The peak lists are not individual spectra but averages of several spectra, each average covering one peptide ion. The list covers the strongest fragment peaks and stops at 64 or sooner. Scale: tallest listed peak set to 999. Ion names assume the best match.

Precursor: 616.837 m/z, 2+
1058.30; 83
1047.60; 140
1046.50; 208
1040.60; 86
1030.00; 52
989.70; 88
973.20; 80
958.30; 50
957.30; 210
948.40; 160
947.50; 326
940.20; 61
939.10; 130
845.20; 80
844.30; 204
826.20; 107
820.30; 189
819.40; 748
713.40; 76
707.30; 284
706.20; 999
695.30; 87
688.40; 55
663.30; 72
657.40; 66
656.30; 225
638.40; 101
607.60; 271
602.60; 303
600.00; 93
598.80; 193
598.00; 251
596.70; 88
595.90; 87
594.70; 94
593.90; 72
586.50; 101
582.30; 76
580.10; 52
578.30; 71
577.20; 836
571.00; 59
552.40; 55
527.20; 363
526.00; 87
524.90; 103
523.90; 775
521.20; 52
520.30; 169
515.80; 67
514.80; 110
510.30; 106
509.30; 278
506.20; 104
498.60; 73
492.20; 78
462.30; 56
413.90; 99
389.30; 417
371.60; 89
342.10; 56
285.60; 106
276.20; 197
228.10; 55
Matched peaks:
- 276.20: y2 +TR
- 389.30: y3 +L
- 520.30: y4 +M
- 577.20: y5 +G
- 706.20: y6 +E
- 819.40: y7 +I
- 947.50: y8 +Q
- 1046.50: y9 +V
- 523.90: y9^2
- 527.20: b5
- 656.30: b6 +E
- 713.40: b7 +G
- 844.30: b8 +M
- 957.30: b9 +L
- 1058.30: b10 +T
- 688.40: y6-H2O
- 509.30: b5-H2O
- 638.40: b6-H2O
- 695.30: b7-H2O
- 1040.60: b10-H2O
- 607.60: prec-H2O^2
- 510.30: b5-H2O isotope
- 521.20: y4 isotope
- 578.30: y5 isotope
- 657.40: b6 isotope
- 707.30: y6 isotope
- 820.30: y7 isotope
- 845.20: b8 isotope
- 948.40: y8 isotope
- 958.30: b9 isotope
- 1047.60: y9 isotope
Suggested sequence: SVVQIEGMLTR
Estimated probability: 0.99
Could also be: none
Mods: none | Formula: C52H93N15O17S | Monoisotopic mass: 1231.6595 Da | Explained intensity: 71% | From protein: Glycine dehydrogenase (decarboxylating) (gcvP, P33195) | Position in protein: 738-748 | Stretches of unproven order: S1-V2

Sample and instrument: The sample under study is from Escherichia coli. The fragmentation method was CID. Fragment masses are of low resolution, good to about 0.5 m/z.